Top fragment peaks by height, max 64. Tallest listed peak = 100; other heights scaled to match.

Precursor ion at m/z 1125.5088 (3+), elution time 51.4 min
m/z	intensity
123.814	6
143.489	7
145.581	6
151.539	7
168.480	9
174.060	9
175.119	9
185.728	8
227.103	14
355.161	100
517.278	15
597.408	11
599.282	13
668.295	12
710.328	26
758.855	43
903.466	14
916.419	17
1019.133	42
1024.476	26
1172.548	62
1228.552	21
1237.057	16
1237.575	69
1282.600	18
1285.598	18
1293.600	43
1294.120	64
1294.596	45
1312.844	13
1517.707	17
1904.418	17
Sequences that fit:
* (carb)-MEPEQMLEGQTQVAENPHSEYGLTDNVER 90%
Modifications: carbamylation on the N-terminus | Molecular formula: C139H216N40O54S2 | Precursor mass error: +6.5 ppm | Explained intensity: 49% | Precursor neutral mass: 3373.505 Da
Interpreted peaks:
175.119 → y1
355.161 → int(PEQ)
517.278 → y4
710.328 → y12²⁺
758.855 → y13²⁺
903.466 → y8
1024.476 → y27³⁺
1172.548 → y21²⁺
1228.552 → y22-NH3²⁺
1237.057 → y22²⁺
1282.600 → y11
1293.600 → y23²⁺

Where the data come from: The sample is from Homo sapiens. Proteolysis: trypsin. Fragmentation: HCD.